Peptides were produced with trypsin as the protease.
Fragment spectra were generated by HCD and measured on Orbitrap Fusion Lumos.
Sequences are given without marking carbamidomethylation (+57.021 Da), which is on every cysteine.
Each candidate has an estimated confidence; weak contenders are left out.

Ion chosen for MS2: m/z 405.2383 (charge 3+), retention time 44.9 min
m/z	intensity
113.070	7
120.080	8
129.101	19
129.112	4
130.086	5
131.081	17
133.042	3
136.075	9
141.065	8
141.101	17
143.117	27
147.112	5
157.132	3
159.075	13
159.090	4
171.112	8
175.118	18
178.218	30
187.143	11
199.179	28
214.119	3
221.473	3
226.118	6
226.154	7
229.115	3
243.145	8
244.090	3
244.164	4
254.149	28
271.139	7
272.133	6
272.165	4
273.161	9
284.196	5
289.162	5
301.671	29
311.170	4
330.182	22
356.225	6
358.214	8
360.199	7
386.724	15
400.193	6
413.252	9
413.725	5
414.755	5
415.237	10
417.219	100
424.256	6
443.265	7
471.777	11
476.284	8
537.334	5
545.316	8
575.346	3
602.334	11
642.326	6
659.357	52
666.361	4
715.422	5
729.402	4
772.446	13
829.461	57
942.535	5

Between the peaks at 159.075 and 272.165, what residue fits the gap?
It works out to 113.090, which fits leucine or isoleucine (L/I) (residue mass 113.084).

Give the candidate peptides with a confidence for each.
GTIIGIK[+114.0429]GANR
Match confidence: 99%

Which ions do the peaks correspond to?
y1 = 175.12, y2 = 289.16, y3 = 360.20, y4 = 417.22, y5 = 659.36, y5++ = 330.18, y6 = 772.45, y6++ = 386.72, y7 = 829.46, y7++ = 415.24, y8 = 942.54, y8++ = 471.78, b2 = 159.08, b3 = 272.17, y2-NH3 = 272.13, y4-NH3 = 400.19, y5-NH3 = 642.33, b2-H2O = 141.07, b3-H2O = 254.15, b5-H2O = 424.26, b6-H2O = 537.33, a2 = 131.08, a3 = 244.16, int(IG-CO) = 143.12, int(IG) = 171.11, int(IIG) = 284.20, int(GIK[+114.0429]) = 413.25, immonium R = 129.11

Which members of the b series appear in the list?
b2 and b3.

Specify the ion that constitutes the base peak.
The peak at m/z 417.219 belongs to y4, i.e. the last 4 residues (GANR), charge 1+.

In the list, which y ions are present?
y1, y2, y3, y4, y5, y6, y7 and y8.

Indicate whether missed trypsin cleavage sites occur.
No site was missed.